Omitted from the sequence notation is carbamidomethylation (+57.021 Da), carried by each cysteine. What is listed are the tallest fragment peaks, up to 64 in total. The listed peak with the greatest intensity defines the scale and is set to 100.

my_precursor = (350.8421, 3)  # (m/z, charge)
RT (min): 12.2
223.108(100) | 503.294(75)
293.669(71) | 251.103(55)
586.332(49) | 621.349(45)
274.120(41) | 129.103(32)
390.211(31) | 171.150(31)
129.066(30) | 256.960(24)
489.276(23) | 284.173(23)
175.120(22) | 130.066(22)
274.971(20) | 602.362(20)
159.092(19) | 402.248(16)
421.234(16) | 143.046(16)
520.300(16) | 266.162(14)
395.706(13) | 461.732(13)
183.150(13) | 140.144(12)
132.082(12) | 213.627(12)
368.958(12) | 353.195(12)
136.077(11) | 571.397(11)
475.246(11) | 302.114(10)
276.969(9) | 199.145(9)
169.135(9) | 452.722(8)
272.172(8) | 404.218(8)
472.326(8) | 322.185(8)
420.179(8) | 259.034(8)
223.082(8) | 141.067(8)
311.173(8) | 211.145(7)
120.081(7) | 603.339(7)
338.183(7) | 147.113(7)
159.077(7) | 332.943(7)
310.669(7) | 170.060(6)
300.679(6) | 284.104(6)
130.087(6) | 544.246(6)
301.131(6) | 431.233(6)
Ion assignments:
621.349	y5
129.103	y1-H2O
129.066	b2
284.173	y2
159.092	Imm-W
421.234	y3
520.300	y4
266.162	y2-H2O
395.706	y6-NH3++
461.732	y7++
452.722	y7-H2O++
404.218	y6++
603.339	y5-H2O
147.113	y1
130.087	y1-NH3
Best candidate: GADWTVHHK (99%)
Chemical formula: C47H67N15O13
Precursor error: +0.2 ppm
Share of listed intensity explained: 22%
Backbone bonds with an ion: 7 of 8
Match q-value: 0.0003
Residues whose order the peaks leave open: G1-A2

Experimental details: Enzymatic digestion was performed using trypsin. Fragmentation by HCD; spectra measured on LTQ Orbitrap Elite.